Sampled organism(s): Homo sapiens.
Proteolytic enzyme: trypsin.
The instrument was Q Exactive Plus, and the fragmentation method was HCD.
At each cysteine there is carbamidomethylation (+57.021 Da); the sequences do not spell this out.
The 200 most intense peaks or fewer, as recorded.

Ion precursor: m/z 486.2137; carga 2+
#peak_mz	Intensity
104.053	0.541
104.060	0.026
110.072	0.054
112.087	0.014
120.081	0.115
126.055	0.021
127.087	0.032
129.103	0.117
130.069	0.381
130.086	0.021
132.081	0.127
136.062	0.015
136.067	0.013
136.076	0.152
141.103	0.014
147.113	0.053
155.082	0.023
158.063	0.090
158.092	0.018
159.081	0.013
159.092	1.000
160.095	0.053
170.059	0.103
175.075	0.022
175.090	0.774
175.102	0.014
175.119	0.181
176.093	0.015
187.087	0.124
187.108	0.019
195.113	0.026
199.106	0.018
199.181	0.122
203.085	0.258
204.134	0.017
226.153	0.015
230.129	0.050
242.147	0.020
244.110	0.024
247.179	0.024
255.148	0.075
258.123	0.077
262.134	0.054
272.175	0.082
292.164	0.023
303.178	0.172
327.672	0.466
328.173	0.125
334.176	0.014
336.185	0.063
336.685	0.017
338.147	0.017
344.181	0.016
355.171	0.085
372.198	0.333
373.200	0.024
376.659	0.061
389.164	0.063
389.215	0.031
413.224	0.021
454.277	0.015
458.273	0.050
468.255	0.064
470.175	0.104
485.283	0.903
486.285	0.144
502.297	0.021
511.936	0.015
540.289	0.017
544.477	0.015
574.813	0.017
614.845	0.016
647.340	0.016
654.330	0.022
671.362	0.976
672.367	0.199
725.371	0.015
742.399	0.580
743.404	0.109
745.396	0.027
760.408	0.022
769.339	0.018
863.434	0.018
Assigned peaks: 104.053 = immonium M, 112.087 = immonium R-NH3, 158.092 = y1-NH3, 159.092 = immonium W, 160.095 = immonium W isotope, 175.090 = a2, 175.119 = y1, 176.093 = a2 isotope, 203.085 = b2, 230.129 = internal-AW-CO, 258.123 = internal-AW, 303.178 = y2, 336.185 = y5-H3PO4++, 336.685 = y5-H3PO4++ isotope, 372.198 = y3-H3PO4, 373.200 = y3-H3PO4 isotope, 376.659 = y5-NH3++, 389.164 = b3, 470.175 = y3, 671.362 = y5-H3PO4, 672.367 = y5-H3PO4 isotope, 742.399 = y6-H3PO4, 743.404 = y6-H3PO4 isotope, 769.339 = y5
Putative peptide: MAWLS[+79.9663]QR
Estimated confidence: 0.99
PTMs: phosphorylation on S5
Mass error: +3.4 ppm
Intensity explained: 57%
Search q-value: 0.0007
Protein match: Metastasis-associated in colon cancer protein 1 (MACC1, Q6ZN28)
Residues: 180-186
Organism: Homo sapiens
Order taken from the database: M1-A2